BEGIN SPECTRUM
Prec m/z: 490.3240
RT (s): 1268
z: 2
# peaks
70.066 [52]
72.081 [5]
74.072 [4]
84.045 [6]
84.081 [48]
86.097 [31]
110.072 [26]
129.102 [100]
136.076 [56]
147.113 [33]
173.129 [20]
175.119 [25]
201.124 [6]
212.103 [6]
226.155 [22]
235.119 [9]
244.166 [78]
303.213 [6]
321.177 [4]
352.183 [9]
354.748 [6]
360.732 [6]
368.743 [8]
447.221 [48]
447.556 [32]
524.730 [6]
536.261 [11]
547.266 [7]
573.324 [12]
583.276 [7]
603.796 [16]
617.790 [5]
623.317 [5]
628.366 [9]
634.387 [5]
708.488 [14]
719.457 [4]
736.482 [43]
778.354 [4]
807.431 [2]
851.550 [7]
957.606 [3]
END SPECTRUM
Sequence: KQRPLLPK [90%]
Mods: none; Molecular formula: C45H82N14O10; Precursor mass error: -0.4 ppm; Cleavages seen: 3 of 7; Protein match: Protein kinase C binding protein 1 (Zmynd8, Q80Y82); Position in protein: 831-838; Organism: Mus musculus; Measured neutral mass: 978.633 Da
Matched peaks:
* 70.066 = imm. P
* 84.045 = imm. Q-17
* 84.081 = imm. K-17
* 86.097 = imm. L/I
* 129.102 = y1-18
* 147.113 = y1
* 226.155 = y2-18
* 244.166 = y2
* 368.743 = b6(2+)
* 708.488 = a6
* 719.457 = b6-17
* 736.482 = b6
* 851.550 = y7

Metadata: Sampled organism(s): Mus musculus. Conditions of this sample: material: nuclear extract; extract: GFP-trap immunoprecipitate. Proteolysis: trypsin. MS2 spectra: HCD, acquired on Q Exactive HF-X.